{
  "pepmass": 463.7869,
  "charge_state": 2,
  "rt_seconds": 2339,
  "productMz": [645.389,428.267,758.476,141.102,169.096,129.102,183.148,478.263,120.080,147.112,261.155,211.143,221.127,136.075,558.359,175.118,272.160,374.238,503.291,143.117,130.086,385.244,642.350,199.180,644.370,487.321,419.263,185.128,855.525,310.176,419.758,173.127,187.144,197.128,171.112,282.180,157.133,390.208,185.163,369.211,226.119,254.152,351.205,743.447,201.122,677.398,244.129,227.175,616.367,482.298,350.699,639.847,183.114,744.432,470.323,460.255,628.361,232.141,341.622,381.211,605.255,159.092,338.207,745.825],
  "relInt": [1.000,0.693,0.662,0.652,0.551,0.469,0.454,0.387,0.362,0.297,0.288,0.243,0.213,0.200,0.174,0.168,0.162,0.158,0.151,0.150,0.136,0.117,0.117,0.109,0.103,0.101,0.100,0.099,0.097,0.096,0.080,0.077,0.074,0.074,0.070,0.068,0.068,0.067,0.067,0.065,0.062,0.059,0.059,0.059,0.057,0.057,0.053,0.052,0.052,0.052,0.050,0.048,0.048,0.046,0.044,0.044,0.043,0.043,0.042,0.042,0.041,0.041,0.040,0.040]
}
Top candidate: APLSALLNK, high, 99%
Modified residues: none | Backbone bonds with an ion: 8 of 8 | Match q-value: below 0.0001 | Protein: Acyl-coenzyme A oxidase acox-3 (acox-3, Q20992) | Residues whose order the peaks leave open: none
Ion assignments: y1-H2O at 129.102; y1-NH3 at 130.086; a2 at 141.102; y1 at 147.112; int AL-CO at 157.133; b2 at 169.096; int LS-CO at 173.127; int LS-H2O at 183.114; int PL-CO at 183.148; int AL at 185.128; int LL-CO at 199.180; int LS at 201.122; int PL at 211.143; int LL at 227.175; y2-NH3 at 244.129; y2 at 261.155; int LSA at 272.160; b3 at 282.180; b4-H2O at 351.205; b4 at 369.211; y3 at 374.238; int LSAL at 385.244; y8-H2O++ at 419.263; y8-NH3++ at 419.758; y8++ at 428.267; int PLSAL at 482.298; y4 at 487.321; y5 at 558.359; y6-NH3 at 628.361; y6 at 645.389; y7 at 758.476; y8 at 855.525

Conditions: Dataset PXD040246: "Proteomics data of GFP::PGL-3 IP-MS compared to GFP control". Material from Caenorhabditis elegans was analysed. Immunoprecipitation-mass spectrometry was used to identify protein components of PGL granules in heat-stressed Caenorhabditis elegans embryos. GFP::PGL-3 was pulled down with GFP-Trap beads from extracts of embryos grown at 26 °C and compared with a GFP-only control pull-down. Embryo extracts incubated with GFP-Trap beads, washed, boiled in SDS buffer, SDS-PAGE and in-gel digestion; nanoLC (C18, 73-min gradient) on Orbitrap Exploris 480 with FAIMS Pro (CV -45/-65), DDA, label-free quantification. The sample: material: embryos; treatment: heat stress (26 °C); extract: GFP-Trap immunoprecipitation. The peptides come from proteins digested with trypsin. Spectra were recorded on Orbitrap Exploris 480 using HCD fragmentation.